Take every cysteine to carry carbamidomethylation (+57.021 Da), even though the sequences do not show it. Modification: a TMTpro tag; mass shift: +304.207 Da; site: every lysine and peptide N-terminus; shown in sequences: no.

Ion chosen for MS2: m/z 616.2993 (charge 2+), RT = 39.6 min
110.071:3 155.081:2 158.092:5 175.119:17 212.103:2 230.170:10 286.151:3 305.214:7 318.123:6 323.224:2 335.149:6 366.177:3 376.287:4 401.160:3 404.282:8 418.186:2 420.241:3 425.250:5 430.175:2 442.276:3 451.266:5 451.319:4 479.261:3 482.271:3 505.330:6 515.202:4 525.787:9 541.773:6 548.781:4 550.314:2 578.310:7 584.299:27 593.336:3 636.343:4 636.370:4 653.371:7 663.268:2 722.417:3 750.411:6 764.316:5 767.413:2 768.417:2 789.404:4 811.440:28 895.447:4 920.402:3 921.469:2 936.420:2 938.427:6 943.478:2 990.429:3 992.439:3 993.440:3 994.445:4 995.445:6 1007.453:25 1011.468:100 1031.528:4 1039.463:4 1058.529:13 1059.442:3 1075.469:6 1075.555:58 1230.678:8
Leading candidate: VTMNM[+15.9949]CR (prob. 90%)
Mods: oxidation on M5
Chemical formula: C42[13C]7H87N13[15N]2O15S3
Monoisotopic mass: 1230.5844 Da
Precursor mass error: -0.3 ppm
Intensity explained: 23%
Backbone bonds with an ion: 6 of 6
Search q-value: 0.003
Taxon: Bos taurus
Residues the ladder does not order: none
Fragment assignments:
mz,ion
175.119,y1 +R
335.149,y2 +C
404.282,b1 +V
505.330,b2 +T
636.370,b3 +M
750.411,b4 +N
158.092,y1-NH3
318.123,y2-NH3
418.186,y3-CH4SO
663.268,y5-CH4SO
764.316,y6-CH4SO
1039.463,b6-H2O
376.287,a1
722.417,a4
584.299,precursor-CH4SO++
305.214,tag ion
Probable co-eluting peptide: DGTPGGPGIR, charge 2, m/z 615.84; its peaks: y4 442.276, b3 578.310, y7 653.371, b6 789.404, y9 811.440, b8 943.478

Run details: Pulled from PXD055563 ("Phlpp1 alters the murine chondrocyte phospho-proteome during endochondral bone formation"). Organism: Mus musculus. The sample: material: chondrocytes; extract: total protein (unenriched); fraction: 04. Peptides were produced with trypsin as the protease. The mass spectrometer was Orbitrap Fusion Lumos.